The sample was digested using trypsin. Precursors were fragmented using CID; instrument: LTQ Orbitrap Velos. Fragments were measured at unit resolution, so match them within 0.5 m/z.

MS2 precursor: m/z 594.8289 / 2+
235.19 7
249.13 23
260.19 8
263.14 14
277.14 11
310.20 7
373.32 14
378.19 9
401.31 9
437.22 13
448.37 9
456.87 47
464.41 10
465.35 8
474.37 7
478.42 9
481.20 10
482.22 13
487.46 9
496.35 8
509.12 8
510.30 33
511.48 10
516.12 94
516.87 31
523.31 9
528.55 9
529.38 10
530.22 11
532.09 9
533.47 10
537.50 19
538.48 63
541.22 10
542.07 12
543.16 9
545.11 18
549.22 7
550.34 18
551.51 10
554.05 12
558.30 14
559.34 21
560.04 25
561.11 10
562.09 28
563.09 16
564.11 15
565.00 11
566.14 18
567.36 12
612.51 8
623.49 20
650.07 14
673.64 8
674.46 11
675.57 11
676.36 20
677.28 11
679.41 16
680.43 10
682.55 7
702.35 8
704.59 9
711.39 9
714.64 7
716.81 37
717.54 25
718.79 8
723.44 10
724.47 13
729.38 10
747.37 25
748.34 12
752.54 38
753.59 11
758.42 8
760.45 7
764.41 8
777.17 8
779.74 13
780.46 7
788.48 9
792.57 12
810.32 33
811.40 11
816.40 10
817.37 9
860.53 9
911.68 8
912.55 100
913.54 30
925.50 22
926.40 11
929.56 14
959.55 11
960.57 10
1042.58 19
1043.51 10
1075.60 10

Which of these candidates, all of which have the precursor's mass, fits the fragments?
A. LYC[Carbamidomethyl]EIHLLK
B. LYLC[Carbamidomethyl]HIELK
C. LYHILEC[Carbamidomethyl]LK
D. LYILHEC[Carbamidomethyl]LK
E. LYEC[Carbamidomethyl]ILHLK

A. A count of matched b and y ions gives 17 for A, 10 for B, 10 for C, 10 for D and 14 for E.

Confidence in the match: near certain
Fragment annotation: 249.13 [a2+], 260.19 [y2+], 277.14 [b2+], 373.32 [y3+], 437.22 [b3+], 456.87 [y7++], 510.30 [y4+], 511.48 [y4+ isotope], 538.48 [y8++], 549.22 [b4-NH3+], 623.49 [y5+], 679.41 [b5+], 752.54 [y6+], 753.59 [y6+ isotope], 816.40 [b6+], 912.55 [y7+], 913.54 [y7+ isotope], 929.56 [b7+], 1042.58 [b8+], 1043.51 [b8+ isotope], 1075.60 [y8+]